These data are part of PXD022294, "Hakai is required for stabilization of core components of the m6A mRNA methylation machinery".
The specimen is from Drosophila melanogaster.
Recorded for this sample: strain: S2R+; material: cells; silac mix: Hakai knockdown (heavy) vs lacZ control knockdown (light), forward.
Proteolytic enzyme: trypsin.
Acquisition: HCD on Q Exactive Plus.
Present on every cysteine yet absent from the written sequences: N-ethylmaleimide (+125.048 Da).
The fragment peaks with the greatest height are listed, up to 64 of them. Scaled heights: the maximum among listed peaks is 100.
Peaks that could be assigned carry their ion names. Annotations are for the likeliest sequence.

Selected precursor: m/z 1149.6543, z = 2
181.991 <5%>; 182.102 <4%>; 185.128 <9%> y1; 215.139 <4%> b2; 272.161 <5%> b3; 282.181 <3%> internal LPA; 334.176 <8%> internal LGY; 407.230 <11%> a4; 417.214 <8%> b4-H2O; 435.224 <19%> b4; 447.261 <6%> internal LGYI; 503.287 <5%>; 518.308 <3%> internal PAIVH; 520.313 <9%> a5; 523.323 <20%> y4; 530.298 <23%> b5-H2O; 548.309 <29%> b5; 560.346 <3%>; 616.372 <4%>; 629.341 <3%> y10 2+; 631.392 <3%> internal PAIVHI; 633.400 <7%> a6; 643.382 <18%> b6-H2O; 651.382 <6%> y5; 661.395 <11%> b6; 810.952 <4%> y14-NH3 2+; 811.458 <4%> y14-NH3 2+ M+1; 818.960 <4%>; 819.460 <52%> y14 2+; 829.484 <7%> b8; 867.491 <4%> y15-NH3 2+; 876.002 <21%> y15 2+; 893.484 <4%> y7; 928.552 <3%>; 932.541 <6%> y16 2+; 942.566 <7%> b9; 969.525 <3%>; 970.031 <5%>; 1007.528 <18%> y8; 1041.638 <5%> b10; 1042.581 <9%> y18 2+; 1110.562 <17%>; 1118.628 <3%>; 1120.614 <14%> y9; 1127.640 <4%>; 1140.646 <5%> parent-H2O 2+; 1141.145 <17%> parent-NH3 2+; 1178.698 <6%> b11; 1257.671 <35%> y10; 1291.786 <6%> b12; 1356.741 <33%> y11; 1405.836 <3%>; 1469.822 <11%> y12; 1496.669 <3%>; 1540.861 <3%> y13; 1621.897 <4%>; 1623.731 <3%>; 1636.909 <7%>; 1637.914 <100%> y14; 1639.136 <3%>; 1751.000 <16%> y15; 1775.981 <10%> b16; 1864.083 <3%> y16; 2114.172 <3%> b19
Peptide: TLGYILPAIVHINNQQPLQR[Label:13C(6)15N(4)], probability 99%
Mods: a heavy SILAC label on R20
Chemical formula: C98[13C]6H170N26[15N]4O28
Calculated mass: 2297.2884 Da
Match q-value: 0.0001
Neutral mass: 2297.294 Da
Order taken from the database: T1-L2, N14-Q15, P17-Q19